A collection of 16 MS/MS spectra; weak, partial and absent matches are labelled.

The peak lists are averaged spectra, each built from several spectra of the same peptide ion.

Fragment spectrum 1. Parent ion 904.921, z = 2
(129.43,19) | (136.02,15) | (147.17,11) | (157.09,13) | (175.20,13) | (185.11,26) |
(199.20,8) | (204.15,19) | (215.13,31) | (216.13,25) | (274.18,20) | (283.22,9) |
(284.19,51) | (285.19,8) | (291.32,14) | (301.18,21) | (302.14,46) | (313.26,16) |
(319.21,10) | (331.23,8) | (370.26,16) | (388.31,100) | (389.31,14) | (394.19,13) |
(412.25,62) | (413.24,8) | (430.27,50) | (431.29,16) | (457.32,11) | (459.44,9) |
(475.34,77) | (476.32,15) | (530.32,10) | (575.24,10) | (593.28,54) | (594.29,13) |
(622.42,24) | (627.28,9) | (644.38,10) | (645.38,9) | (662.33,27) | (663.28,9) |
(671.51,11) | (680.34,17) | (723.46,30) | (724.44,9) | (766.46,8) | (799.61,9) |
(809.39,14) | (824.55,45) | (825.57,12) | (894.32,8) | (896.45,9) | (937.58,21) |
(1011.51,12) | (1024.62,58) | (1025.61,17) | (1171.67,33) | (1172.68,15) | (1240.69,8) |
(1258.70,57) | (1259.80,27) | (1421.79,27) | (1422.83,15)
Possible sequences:
1) GDSQYSFSLTTFSPSGK (fairly confident, 95%)
Modified residues: none | Elemental formula: C80H117N19O29 | Order not shown by the fragments: G1-Q4
Annotated peaks: imm(Y) = 136.02; y1 = 147.17; y2 = 204.15; y3-NH3 = 274.18; y3 = 291.32; b4-H2O or y4-H2O = 370.26; y4 = 388.31; y4 13C = 389.31; y5-H2O = 457.32; y5 = 475.34; y5 13C = 476.32; y6 = 622.42; y7 = 723.46; y7 13C = 724.44; y14-H2O 2+ = 766.46; y8 = 824.55; y8 13C = 825.57; y9 = 937.58; y10 = 1024.62; y10 13C = 1025.61; y11 = 1171.67; y11 13C = 1172.68; y12-H2O = 1240.69; y12 = 1258.70; y12 13C = 1259.80; y13 = 1421.79; y13 13C = 1422.83

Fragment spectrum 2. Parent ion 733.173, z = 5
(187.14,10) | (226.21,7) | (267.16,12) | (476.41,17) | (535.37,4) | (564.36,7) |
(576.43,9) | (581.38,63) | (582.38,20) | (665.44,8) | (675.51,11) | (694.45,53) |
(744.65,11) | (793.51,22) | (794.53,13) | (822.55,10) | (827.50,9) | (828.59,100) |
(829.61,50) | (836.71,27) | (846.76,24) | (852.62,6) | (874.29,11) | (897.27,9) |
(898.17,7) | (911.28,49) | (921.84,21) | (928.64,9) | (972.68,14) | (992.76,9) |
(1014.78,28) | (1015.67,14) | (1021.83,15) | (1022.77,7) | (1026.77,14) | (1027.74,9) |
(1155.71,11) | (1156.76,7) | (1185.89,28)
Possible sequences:
1) HDNVDIVVIRENTEGEYSGLEHEVVPGVVESLK (fairly confident, 90%)
Modified residues: none | Elemental formula: C159H253N43O56 | Order not shown by the fragments: H1-D5, V8-E14, S18-E21, P26-V29, E30-K33
Annotated peaks: y4 = 476.41; b5-NH3 = 564.36; b5 = 581.38; b5 13C = 582.38; b6 = 694.45; b7 = 793.51; b7 13C = 794.53; y8 = 828.59; y8 13C = 829.61; b22 3+ = 836.71; b15 2+ = 846.76; b16 2+ = 911.28; y17 2+ = 921.84; b17 2+ = 992.76; y19 2+ = 1014.78; y10 = 1026.77; y10 13C = 1027.74; y11 = 1155.71; y11 13C = 1156.76; b21 2+ = 1185.89

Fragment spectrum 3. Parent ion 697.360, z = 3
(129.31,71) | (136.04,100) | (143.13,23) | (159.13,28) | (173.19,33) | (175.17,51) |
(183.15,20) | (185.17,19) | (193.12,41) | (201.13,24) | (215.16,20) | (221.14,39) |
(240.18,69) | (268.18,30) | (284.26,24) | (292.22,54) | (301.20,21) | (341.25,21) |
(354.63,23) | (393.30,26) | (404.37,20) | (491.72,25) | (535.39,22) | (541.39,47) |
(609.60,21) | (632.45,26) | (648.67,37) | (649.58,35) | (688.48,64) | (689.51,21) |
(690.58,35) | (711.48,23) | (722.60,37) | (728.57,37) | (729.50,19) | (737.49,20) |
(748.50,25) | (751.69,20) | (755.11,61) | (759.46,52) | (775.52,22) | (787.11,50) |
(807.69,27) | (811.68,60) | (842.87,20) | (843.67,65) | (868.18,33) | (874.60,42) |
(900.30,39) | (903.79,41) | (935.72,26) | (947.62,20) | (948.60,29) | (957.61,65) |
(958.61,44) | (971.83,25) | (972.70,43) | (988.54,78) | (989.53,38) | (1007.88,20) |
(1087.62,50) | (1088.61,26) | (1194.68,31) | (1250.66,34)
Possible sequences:
1) K[+42.0106]LASVADLYVNDAFGTAHR (fairly confident, 90%)
2) [+42.0106]-KLASVADLYVNDAFGTAHR (doubtful, 5%)
Too few site-determining ions to place the modification firmly.
Modified residues: acetylation on K1 | Elemental formula: C93H144N26O29 | Order not shown by the fragments: K1-L2, A3-L8, F14-H18
Annotated peaks under the best match: imm(Y) = 136.04; y1 = 175.17; b2 = 284.26; y10-H2O 2+ = 535.39; y5 or b5 = 541.39; y6 = 688.48; y6 13C = 689.51; y7 = 759.46; b14 2+ or y14 2+ = 775.52; y8 = 874.60; y17 2+ = 903.79; y9 = 988.54; y9 13C = 989.53; y10 = 1087.62; y10 13C = 1088.61; y11 = 1250.66

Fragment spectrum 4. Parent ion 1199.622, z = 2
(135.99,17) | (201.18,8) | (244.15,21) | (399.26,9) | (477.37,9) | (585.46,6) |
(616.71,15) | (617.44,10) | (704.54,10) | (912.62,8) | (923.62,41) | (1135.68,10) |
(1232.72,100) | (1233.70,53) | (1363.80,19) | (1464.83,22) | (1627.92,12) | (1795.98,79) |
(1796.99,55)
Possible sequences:
1) FGWIVPAYTMPPDAQHVTVLR (fairly confident, 90%)
Modified residues: none | Elemental formula: C113H168N28O28S | Order not shown by the fragments: F1-V5, P6-A7, P12-D13, A14-R21
Annotated peaks: imm(Y) = 135.99; b5-H2O = 585.46; y11 2+ = 616.71; y8 = 923.62; y10 = 1135.68; y11 = 1232.72; y11 13C = 1233.70; y12 = 1363.80; y13 = 1464.83; y14 = 1627.92; y16 = 1795.98; y16 13C = 1796.99

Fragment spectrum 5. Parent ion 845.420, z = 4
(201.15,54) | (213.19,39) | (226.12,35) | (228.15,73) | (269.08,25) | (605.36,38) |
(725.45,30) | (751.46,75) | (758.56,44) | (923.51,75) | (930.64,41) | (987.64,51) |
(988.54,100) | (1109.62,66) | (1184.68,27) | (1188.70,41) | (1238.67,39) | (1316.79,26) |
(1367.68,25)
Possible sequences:
1) FVNDPQTEGIVLIGEIGGTAEEDAATFIQESK (tentative, 60%)
2) another sequence or form (tentative, 40%)
Annotated peaks: y6 = 751.46; y8 = 923.51; b9 = 988.54; y10 = 1109.62; y11 = 1238.67; y12 = 1367.68

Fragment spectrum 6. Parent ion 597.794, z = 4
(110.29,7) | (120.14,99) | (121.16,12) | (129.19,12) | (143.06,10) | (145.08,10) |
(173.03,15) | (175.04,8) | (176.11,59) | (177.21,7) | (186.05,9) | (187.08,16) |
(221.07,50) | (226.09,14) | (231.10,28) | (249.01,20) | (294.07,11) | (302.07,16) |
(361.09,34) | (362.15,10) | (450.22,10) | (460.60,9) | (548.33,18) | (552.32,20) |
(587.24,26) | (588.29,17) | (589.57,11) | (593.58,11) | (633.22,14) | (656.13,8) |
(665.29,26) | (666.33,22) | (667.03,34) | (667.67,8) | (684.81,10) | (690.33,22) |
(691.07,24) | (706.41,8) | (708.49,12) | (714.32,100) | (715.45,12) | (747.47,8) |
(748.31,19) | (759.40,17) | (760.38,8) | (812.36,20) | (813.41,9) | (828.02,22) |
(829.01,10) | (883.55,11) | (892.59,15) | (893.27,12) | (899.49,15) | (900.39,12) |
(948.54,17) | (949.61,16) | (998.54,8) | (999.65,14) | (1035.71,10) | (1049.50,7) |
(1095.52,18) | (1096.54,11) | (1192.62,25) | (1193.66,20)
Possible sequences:
1) FTAATLEHGMHPPN[+0.9840]APKPEWR (confident, 99%)
Modified residues: deamidation on N14 | Elemental formula: C108H158N30O30S | Protein: Phosphoenolpyruvate carboxylase 2 (PEP4, P51059) | Order not shown by the fragments: F1-T2, T5-E7, G9-M10, N14-A15, P16-K17, P18-E19
Annotated peaks: imm(F) = 120.14; y1 = 175.04; a2 = 221.07; b2-H2O = 231.10; b2 = 249.01; b3-H2O = 302.07; y2 = 361.09; y2 13C = 362.15; y9 2+ = 548.33; y4 = 587.24; precursor-H2O 4+ = 593.58; y11 2+ = 665.29; y17 3+ = 667.03; a7 = 706.41; y19 3+ = 714.32; y13 2+ = 759.40; y6 = 812.36; y6 13C = 813.41; y14 2+ = 828.02; y7 or y15-H2O 2+ = 883.55; y15 2+ or b17-H2O 2+ = 892.59; y8 = 998.54; y17 2+ = 999.65; y9 = 1095.52; y9 13C = 1096.54; y10 = 1192.62; y10 13C = 1193.66

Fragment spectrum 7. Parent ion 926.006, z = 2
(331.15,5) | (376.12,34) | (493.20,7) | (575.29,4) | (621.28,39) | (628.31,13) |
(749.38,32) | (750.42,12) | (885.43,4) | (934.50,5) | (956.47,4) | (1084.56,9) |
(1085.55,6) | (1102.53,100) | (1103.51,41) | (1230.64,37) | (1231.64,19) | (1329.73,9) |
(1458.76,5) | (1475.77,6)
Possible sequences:
1) KYTEVKPALTNMVSAAK (fairly confident, 90%)
Modified residues: none | Elemental formula: C82H139N21O25S | Order not shown by the fragments: K1-E4, P7-A8, L9-V13, S14-K17
Annotated peaks: y4 or b3-NH3 = 376.12; b5 = 621.28; b6 = 749.38; b6 13C = 750.42; y9 = 934.50; y11-H2O = 1084.56; y11 = 1102.53; y11 13C = 1103.51; y12 = 1230.64; y12 13C = 1231.64; y13 = 1329.73; b13 = 1475.77

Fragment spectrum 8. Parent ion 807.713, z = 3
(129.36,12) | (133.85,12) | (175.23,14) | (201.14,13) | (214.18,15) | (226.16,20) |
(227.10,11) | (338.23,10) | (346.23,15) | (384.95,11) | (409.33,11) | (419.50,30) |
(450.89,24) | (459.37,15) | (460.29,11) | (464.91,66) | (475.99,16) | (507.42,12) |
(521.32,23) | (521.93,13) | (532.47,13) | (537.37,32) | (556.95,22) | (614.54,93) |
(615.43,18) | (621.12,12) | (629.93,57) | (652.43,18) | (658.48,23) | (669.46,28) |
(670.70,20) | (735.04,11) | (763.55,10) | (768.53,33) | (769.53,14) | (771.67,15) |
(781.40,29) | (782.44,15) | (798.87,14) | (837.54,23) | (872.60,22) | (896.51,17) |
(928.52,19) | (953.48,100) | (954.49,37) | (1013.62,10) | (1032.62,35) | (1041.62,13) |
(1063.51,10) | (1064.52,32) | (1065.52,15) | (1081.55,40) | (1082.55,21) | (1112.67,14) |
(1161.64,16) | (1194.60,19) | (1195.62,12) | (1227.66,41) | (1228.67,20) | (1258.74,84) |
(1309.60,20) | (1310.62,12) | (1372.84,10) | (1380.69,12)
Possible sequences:
1) HRVFEVC[+57.0215]LADLQGDEDQAYR (confident, 99%)
Modified residues: carbamidomethylation on C7 | Elemental formula: C103H157N31O35S | Order not shown by the fragments: H1-R2, V3-E5, E15-D16
Annotated peaks: y1 = 175.23; y2 = 338.23; b6 2+ = 384.95; y3 = 409.33; b7 2+ = 464.91; b8 2+ = 521.32; y4 = 537.37; b9 2+ = 556.95; b10 2+ = 614.54; y5 or b5-NH3 = 652.43; b5 = 669.46; b12 2+ = 735.04; b13 2+ = 763.55; b6 = 768.53; b6 13C = 769.53; y6 = 781.40; y6 13C = 782.44; y7 = 896.51; b7 = 928.52; y8 = 953.48; y8 13C = 954.49; a8 = 1013.62; b8 = 1041.62; y9-H2O = 1063.51; y18 2+ = 1064.52; y9 = 1081.55; y9 13C = 1082.55; b9 = 1112.67; y10 = 1194.60; y10 13C = 1195.62; b10 = 1227.66; b10 13C = 1228.67; y11 = 1309.60; y11 13C = 1310.62; y12 = 1380.69

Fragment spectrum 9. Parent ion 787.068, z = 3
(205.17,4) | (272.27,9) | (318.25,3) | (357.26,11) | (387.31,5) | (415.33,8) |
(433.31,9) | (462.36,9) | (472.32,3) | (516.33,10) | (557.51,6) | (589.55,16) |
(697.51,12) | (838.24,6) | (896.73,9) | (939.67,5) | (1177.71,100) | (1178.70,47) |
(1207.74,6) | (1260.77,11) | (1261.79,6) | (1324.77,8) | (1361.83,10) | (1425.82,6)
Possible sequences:
1) FGWIVPAYTM[+15.9949]PADAEHVAVLR (leaning, 80%)
2) FGW[+15.9949]IVPAYTMPADAEHVAVLR (doubtful, 5%)
Too few site-determining ions to place the modification firmly.
Annotated peaks under the best match: b2 = 205.17; y3 = 387.31; y5 = 557.51; y11 2+ = 589.55; y11 = 1177.71; y11 13C = 1178.70; y12 = 1324.77; y13 = 1425.82

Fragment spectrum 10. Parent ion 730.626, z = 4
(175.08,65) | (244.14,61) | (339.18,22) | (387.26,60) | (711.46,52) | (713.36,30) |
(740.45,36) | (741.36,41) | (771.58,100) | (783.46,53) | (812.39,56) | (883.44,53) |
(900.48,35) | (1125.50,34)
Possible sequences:
1) GVHAMGGMAAQIPIKDDAAANEAALELVR (fairly confident, 90%)
Modified residues: none | Elemental formula: C124H207N37O40S2 | Protein: Malate synthase, glyoxysomal (LIP, P49081) | Order not shown by the fragments: G1-M8, Q11-A20, A23-E26, L27-V28
Annotated peaks: y1 = 175.08; y9 3+ = 339.18; y3 = 387.26; a8 = 713.36; b8 = 741.36; y7 = 771.58; b9 = 812.39; b10 = 883.44; y8 = 900.48

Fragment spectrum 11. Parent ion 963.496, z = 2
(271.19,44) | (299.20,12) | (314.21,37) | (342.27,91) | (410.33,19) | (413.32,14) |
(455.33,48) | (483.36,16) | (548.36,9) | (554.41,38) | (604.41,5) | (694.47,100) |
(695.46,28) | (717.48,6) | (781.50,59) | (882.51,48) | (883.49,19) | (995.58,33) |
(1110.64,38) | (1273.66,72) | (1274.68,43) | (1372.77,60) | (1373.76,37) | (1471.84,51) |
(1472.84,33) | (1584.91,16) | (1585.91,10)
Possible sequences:
1) GAAAAIVVYDITSPESFSK (confident, 99%)
Modified residues: none | Elemental formula: C87H136N20O29 | Order not shown by the fragments: G1-A4, P14-K19
Annotated peaks: b4 = 271.19; b5 = 342.27; b6 = 455.33; b7 = 554.41; y6 = 694.47; y6 13C = 695.46; y7 = 781.50; y8 = 882.51; y8 13C = 883.49; y9 = 995.58; y10 = 1110.64; y11 = 1273.66; y11 13C = 1274.68; y12 = 1372.77; y12 13C = 1373.76; y13 = 1471.84; y13 13C = 1472.84; y14 = 1584.91; y14 13C = 1585.91

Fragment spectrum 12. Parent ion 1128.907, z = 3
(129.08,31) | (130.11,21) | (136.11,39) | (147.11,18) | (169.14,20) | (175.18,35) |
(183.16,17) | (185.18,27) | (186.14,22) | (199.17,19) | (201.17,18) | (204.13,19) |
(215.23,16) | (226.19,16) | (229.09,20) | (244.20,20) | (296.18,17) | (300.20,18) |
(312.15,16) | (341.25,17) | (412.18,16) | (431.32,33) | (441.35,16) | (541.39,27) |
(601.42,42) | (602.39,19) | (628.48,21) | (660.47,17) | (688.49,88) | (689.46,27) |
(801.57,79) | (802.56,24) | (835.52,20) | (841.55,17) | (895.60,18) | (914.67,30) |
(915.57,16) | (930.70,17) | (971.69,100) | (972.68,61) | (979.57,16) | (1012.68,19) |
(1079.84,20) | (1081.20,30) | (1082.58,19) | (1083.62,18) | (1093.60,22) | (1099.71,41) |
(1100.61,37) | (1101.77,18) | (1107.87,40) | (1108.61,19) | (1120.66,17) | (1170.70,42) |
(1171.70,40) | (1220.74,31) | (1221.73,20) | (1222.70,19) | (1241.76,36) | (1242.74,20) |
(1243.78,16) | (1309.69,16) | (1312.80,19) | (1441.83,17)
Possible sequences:
1) KIEGLFFSGQ[+0.9840]INGTTGYEEAAAQGIISGINAAR (leaning, 65%)
2) KIEGLFFSGQIN[+0.9840]GTTGYEEAAAQGIISGINAAR (doubtful, 35%)
Too few site-determining ions to place the modification firmly.
Annotated peaks under the best match: imm(Y) = 136.11; y1 = 175.18; y3-NH3 = 300.20; y4 = 431.32; b5 = 541.39; y6 = 601.42; y6 13C = 602.39; a6 = 660.47; y7 or b6 = 688.49; y8 = 801.57; y8 13C = 802.56; b7 = 835.52; y9 = 914.67; y9 13C = 915.57; y10 = 971.69; b9 = 979.57; y22 2+ = 1082.58; y11 = 1099.71; b21 2+ = 1107.87; b10 = 1108.61; y12 = 1170.70; y13 = 1241.76; y13 13C = 1242.74; y14 = 1312.80; y15 = 1441.83

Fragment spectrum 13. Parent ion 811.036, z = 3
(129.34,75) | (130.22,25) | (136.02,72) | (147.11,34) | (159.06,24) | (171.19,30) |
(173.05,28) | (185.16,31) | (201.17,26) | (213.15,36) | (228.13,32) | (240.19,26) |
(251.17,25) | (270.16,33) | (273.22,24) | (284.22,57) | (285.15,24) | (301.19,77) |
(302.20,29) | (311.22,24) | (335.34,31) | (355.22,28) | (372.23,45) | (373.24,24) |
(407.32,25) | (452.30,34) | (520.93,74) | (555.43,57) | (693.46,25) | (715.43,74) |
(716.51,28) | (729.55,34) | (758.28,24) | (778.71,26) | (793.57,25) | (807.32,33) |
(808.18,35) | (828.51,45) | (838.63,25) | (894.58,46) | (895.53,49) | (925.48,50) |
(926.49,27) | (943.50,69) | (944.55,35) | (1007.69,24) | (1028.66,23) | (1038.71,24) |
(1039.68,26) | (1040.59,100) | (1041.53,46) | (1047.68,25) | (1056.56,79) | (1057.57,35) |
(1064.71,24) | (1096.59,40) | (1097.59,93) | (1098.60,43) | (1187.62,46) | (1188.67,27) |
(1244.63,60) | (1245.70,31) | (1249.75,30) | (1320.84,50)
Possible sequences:
1) KFGGDTSYSIMFGPDIC[+57.0215]GYSTK (confident, 99%)
Modified residues: carbamidomethylation on C17 | Elemental formula: C108H159N25O35S2 | Order not shown by the fragments: K1-S7, Y8-I10, P14-D15, G18-Y19, S20-T21
Annotated peaks: imm(Y) = 136.02; y1 = 147.11; y3 = 335.34; y9 2+ = 520.93; y5 = 555.43; b7 = 693.46; y6 = 715.43; y6 13C = 716.51; b15-H2O 2+ = 793.57; y7 = 828.51; b9-H2O or y8-H2O = 925.48; y8 or b9 = 943.50; a10 = 1028.66; y9 = 1040.59; y9 13C = 1041.53; b10 = 1056.56; b10 13C = 1057.57; y10 = 1097.59; y10 13C = 1098.60; b11 = 1187.62; b11 13C = 1188.67; y11 = 1244.63; y11 13C = 1245.70

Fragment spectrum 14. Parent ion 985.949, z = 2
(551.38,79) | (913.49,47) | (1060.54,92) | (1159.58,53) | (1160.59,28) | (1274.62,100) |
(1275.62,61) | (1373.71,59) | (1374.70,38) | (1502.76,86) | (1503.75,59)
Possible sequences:
1) GNPTVEVDVFC[+57.0215]SDGTFAR (fairly confident, 90%)
Modified residues: carbamidomethylation on C11 | Elemental formula: C84H127N23O30S | Protein: Enolase 2 (ENO2, P42895) | Order not shown by the fragments: G1-V5, C11-D13, G14-R18
Annotated peaks: y5 = 551.38; y8 = 913.49; y9 = 1060.54; y10 = 1159.58; y10 13C = 1160.59; y11 = 1274.62; y11 13C = 1275.62; y12 = 1373.71; y12 13C = 1374.70; y13 = 1502.76; y13 13C = 1503.75

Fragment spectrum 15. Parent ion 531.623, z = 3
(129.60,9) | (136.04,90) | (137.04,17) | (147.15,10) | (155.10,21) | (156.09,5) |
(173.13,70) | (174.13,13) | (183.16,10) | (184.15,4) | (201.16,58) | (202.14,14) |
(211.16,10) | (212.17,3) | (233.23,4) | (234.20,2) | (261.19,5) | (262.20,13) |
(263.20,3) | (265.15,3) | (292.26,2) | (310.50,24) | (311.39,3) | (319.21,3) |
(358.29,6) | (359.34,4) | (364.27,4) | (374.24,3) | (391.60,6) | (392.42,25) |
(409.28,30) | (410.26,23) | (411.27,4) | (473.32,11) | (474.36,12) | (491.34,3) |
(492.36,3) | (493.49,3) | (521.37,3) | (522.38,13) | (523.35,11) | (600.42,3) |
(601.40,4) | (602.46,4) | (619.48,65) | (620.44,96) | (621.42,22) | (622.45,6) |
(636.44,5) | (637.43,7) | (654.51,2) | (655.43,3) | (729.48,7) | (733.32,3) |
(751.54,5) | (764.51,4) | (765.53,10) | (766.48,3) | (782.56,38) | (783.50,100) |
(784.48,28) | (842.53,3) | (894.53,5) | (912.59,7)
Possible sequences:
1) KGVEADEIEALYKK (fairly confident, 90%)
Modified residues: none | Elemental formula: C71H117N17O24 | Order not shown by the fragments: K1-D6, E9-K13
Annotated peaks: imm(Y) = 136.04; y1 = 147.15; b6 = 600.42; b7 = 729.48; y6 = 751.54; b8 = 842.53

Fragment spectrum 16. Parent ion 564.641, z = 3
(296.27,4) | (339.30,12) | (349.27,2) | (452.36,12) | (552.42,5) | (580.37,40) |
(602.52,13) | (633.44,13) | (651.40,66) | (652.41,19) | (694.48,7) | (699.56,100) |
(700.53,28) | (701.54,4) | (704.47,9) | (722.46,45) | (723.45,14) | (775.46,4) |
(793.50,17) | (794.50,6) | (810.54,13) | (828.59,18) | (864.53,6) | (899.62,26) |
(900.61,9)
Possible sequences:
1) GHTAAAAAAAAEPALGLTK (fairly confident, 90%)
Modified residues: none | Elemental formula: C73H122N22O24 | Order not shown by the fragments: G1-T3, A14-K19
Annotated peaks: b3 = 296.27; a4 = 339.30; b4-H2O = 349.27; a7 = 552.42; b7 = 580.37; y6 = 602.52; b8-H2O = 633.44; b8 = 651.40; b8 13C = 652.41; a9 = 694.48; y7 = 699.56; y7 13C = 700.53; b9-H2O = 704.47; b9 = 722.46; b9 13C = 723.45; b10-H2O = 775.46; b10 = 793.50; b10 13C = 794.50; y8-H2O = 810.54; y8 = 828.59; b11 = 864.53; y9 = 899.62; y9 13C = 900.61

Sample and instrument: Species of origin: Zea mays. Dissociation method: HCD. Expect fragment mass errors of up to 0.5 m/z.